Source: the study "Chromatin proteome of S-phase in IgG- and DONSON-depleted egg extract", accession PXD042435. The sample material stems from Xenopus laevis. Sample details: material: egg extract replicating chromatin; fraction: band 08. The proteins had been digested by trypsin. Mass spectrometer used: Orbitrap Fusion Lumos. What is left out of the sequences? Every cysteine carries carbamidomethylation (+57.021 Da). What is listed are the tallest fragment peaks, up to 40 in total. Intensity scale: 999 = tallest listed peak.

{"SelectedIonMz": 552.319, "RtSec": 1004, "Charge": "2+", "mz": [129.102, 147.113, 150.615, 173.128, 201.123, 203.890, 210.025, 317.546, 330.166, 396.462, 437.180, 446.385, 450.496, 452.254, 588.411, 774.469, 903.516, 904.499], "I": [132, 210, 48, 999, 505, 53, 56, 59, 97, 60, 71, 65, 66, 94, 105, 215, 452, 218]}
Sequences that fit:
* SLEADKSLLK, probability 90%
PTMs: none; Molecular formula: C48H86N12O17; Bonds covered: 4 of 9; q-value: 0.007; Neutral mass: 1102.623 Da
Peak identities: 129.10 [y1-H2O] | 147.11 [y1] | 173.13 [a2] | 201.12 [b2] | 330.17 [b3] | 588.41 [y5] | 774.47 [y7] | 903.52 [y8]